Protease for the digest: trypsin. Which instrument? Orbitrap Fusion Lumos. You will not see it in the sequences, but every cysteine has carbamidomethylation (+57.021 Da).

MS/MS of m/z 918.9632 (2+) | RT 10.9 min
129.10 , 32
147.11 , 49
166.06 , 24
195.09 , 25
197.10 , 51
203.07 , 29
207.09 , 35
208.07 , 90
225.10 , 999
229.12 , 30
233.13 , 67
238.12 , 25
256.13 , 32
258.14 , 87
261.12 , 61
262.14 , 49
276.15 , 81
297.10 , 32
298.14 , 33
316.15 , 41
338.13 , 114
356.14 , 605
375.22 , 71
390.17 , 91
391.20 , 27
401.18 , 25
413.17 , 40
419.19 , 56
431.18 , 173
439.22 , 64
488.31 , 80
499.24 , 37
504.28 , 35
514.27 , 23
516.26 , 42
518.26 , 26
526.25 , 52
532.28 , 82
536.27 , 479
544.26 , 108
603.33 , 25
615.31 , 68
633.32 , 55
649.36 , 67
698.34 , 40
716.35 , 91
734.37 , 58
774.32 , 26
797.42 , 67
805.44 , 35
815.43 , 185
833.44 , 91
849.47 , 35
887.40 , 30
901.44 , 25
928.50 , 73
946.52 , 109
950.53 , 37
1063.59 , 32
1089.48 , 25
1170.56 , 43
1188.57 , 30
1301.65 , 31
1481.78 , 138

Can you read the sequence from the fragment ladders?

Precursor record: m/z 918.9632 | charge 2+ | neutral mass 1835.912 Da.

y series, read from the C-terminus, starting from water plus a proton (19.018):
y1 147.11: +128.09 = K
y2 276.15: +129.04 = E
y3 439.22: +163.07 = Y
y4 536.27: +97.05 = P
y5 649.36: +113.09 = L/I
y7 849.47: +200.11 = a gap that could be L/I + S, or T + V
y8 950.53: +101.06 = T
End of the y ladder to MH+: 886.39 = an unresolved gap

From a start of one proton (1.007), the b ions read from the N-terminal end:
b2 225.10: +224.09 = a gap that could be H + S
b3 356.14: +131.04 = M
b 774.32: +418.18 = an unresolved gap
b 887.40: +113.08 = L/I
b 1089.48: +202.08 = a gap that could be A + M, or T + T
b 1188.57: +99.09 = V
b 1301.65: +113.08 = L/I

b 1089.48 plus y 849.47 differs from the neutral mass plus two protons by 101.02 = T

These steps get as far as (224.09 Da)M(418.18 Da)LTTVLPYEK, leaving the gaps open. L is written for L/I.

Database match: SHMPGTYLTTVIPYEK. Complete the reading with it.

SH accounts for the 224.09 gap (calc. 224.091).
PGTY accounts for the 418.18 gap (calc. 418.185).
The whole peptide comes to 1835.913 Da, against 1835.912 measured.

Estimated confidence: near certain
Explained peaks: 225.10 b2, 356.14 b3, 536.27 y4, 1481.78 y13, 338.13 b3-H2O, 390.17 int. PYE, 258.14 y2-H2O, 276.15 y2, 649.36 y5, 233.13 int. PY-CO, 439.22 y3, 261.12 int. PY, 419.19 int. PGTY, 633.32 int. PGTYLT, 197.10 a2, 147.11 y1, 1170.56 b11-H2O, 950.53 y8, 207.09 b2-H2O, 849.47 y7, 1063.59 y9, 129.10 y1-H2O, 256.13 int. PGT, 1301.65 b12, 887.40 b8, 1188.57 b11, 518.26 y4-H2O, 774.32 b7, 238.12 int. PGT-H2O, 1089.48 b10